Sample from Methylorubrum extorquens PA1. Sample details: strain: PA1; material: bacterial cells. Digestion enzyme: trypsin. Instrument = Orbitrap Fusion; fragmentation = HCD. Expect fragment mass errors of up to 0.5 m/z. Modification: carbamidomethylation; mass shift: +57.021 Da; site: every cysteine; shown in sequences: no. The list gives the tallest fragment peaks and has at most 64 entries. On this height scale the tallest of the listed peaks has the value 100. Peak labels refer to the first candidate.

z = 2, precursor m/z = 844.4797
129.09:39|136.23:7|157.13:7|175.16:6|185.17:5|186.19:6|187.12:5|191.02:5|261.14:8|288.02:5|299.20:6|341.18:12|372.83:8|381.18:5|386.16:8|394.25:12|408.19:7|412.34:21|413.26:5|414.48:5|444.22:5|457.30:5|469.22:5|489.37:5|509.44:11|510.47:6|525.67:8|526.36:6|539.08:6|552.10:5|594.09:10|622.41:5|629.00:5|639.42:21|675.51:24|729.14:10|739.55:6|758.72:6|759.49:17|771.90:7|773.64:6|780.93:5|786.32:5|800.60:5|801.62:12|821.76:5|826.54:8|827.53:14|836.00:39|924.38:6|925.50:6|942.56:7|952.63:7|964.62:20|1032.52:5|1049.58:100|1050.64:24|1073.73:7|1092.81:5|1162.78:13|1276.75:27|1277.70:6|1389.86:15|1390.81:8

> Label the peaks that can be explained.
157.13 (y1-H2O), 175.16 (y1), 394.25 (b4-H2O), 412.34 (b4), 413.26 (b4 M+1), 489.37 (y5), 509.44 (b5-NH3), 525.67 (y10^2), 526.36 (b5), 622.41 (b6-NH3), 639.42 (b6), 759.49 (y14^2), 952.63 (y9), 1032.52 (y10-NH3), 1049.58 (y10), 1050.64 (y10 M+1), 1162.78 (y11), 1276.75 (y12), 1277.70 (y12 M+1), 1389.86 (y13), 1390.81 (y13 M+1)

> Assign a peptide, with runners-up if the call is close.
GLKLNLPNTTFTAAAR
Confidence: secure